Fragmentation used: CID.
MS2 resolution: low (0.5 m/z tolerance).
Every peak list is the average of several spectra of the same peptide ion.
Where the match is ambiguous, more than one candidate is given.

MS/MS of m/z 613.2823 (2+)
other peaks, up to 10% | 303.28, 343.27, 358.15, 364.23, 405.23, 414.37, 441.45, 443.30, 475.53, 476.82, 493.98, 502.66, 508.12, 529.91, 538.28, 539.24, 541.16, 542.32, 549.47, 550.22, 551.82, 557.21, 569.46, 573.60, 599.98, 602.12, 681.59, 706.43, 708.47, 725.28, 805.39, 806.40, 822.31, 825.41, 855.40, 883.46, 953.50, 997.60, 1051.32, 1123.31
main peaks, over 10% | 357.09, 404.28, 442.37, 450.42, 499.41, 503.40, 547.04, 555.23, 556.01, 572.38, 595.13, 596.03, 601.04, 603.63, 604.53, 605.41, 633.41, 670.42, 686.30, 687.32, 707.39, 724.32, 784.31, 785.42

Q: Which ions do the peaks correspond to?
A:
m/z 303.28: y2 +QR
m/z 404.28: y3 +T
m/z 503.40: y4 +V
m/z 670.42: y5 +S(ph)
m/z 784.31: y6 +N
m/z 883.46: y7 +V
m/z 997.60: y8 +N
m/z 499.41: y8^2
m/z 343.27: b3 +LDN
m/z 442.37: b4 +V
m/z 822.31: b7 +NS(ph)V
m/z 572.38: y5-H3PO4
m/z 686.30: y6-H3PO4
m/z 450.42: y8-H3PO4^2
m/z 538.28: b5-H2O
m/z 706.43: b6-NH3
m/z 724.32: b7-H3PO4
m/z 805.39: b7-NH3
m/z 825.41: b8-H3PO4
m/z 953.50: b9-H3PO4
m/z 414.37: a4
m/z 604.53: precursor-H2O^2
m/z 405.23: y3 isotope
m/z 443.30: b4 isotope
m/z 687.32: y6-H3PO4 isotope
m/z 725.28: b7-H3PO4 isotope

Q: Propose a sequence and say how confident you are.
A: LDNVNS(ph)VTQR
Est. probability: 99%
Other possibilities: -